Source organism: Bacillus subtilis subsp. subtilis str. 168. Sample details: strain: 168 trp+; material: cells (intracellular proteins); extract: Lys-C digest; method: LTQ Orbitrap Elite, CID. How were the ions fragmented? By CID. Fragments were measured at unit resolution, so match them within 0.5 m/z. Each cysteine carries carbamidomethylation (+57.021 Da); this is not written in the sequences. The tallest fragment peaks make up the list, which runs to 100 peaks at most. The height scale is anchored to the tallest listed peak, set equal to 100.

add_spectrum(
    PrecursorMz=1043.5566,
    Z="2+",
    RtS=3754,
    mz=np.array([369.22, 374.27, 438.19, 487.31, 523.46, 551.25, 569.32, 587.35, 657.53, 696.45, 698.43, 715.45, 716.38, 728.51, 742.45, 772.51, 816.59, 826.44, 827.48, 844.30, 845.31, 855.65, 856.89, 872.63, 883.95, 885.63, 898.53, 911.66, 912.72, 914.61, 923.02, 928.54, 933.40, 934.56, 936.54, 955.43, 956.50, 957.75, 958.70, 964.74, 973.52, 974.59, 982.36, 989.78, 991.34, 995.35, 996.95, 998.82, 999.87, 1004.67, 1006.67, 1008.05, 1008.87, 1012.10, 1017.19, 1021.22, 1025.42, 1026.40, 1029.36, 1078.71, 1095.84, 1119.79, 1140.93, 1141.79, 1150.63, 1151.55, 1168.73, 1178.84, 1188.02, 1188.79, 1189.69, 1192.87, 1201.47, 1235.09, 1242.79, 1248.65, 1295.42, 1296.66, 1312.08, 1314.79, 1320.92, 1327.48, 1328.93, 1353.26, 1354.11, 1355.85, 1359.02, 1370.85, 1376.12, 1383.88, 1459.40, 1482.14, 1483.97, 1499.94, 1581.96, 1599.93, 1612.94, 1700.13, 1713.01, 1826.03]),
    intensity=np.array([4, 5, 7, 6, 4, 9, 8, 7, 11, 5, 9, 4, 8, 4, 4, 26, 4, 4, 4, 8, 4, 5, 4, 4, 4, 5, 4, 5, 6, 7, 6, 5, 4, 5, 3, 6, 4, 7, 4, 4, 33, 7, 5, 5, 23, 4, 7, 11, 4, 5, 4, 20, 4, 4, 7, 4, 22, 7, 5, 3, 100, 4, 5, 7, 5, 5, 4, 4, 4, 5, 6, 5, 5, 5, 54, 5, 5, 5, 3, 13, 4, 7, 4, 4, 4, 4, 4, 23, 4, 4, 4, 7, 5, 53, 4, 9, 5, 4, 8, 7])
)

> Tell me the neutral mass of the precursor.
The neutral mass is 2085.099 Da, from (m/z − 1.00728) × 2.

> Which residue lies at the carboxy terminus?
K (lysine).

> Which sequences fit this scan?
EEQSIEQFPLIDGLIINK
Confidence in the match: near certain, 99%
Close rivals: none

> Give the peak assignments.
mz,ion
369.22,b3-H2O
374.27,y3
487.31,y4
569.32,b5-H2O
587.35,b5
657.53,y6
698.43,b6-H2O
716.38,b6
772.51,y7
826.44,b7-H2O
827.48,b7-NH3
885.63,y8
914.61,y16++
973.52,b8-H2O
991.34,b8
998.82,y9
999.87,y9 iso1
1078.71,y10-NH3
1095.84,y10
1242.79,y11
1314.79,b11
1370.85,y12
1499.94,y13
1581.96,b14-H2O
1599.93,b14
1612.94,y14
1700.13,y15
1713.01,b15
1826.03,b16